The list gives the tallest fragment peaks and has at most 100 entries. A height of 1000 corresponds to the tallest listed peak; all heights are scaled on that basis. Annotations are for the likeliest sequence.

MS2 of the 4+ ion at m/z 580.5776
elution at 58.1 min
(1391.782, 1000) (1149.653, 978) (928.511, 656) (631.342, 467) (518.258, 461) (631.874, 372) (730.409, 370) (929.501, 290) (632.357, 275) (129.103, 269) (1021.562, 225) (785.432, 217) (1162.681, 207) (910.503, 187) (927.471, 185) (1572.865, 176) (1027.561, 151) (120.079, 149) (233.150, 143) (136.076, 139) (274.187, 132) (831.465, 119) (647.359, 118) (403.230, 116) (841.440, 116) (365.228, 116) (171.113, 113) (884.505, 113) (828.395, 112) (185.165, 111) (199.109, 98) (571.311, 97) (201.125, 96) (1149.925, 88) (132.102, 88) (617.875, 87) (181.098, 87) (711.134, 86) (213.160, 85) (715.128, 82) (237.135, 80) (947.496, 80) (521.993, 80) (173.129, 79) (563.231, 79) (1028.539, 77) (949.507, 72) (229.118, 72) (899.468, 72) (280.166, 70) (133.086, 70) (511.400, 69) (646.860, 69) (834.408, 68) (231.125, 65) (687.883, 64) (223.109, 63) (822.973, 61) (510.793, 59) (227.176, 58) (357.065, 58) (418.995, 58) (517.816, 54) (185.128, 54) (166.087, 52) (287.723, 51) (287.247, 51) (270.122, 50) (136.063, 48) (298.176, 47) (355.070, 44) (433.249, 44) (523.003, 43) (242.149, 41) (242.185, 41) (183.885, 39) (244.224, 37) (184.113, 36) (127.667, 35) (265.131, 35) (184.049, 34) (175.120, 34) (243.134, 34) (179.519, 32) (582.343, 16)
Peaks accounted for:
175.120 y1 +R
274.187 y2 +V
403.230 y3 +E
518.258 y4 +D
631.342 y5 +I
730.409 y6 +V
831.465 y7 +T
928.511 y8 +P
929.501 y16²⁺
1027.561 y18²⁺ +VP
365.228 b3 +KHV
517.816 b9²⁺
1149.653 b10 +D
631.874 b11²⁺ +L
1391.782 b12 +E
910.503 y8-H2O
687.883 b12-NH3²⁺
1572.865 b14-NH3
171.113 internal AV
173.129 internal TV-CO
181.098 internal PT-H2O
185.165 internal VI-CO
199.109 internal PT
201.125 internal TV
213.160 internal VI
229.118 internal DL
237.135 internal HV
243.134 internal LE
280.166 internal PTV-H2O
298.176 internal PTV
120.079 imm F
Likeliest peptide: KHVPRAVFVDLEPTVIDEVR
ID confidence: confident
Not ruled out: none found
Mass error: +2.9 ppm; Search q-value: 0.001; Precursor neutral mass: 2318.281 Da; Residues the ladder does not order: K1-H2, R5-V9

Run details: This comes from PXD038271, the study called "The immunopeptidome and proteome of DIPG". The sample material stems from Homo sapiens. Conditions of this sample: strain: SU-DIPG35; material: cultured cells; health: diffuse intrinsic pontine glioma; medium: tumor stem medium; extract: HLA-A2 peptide pull-down (BB7.2); method: Q Exactive Plus, nanoLC-MS/MS DDA. Digestion enzyme: none used.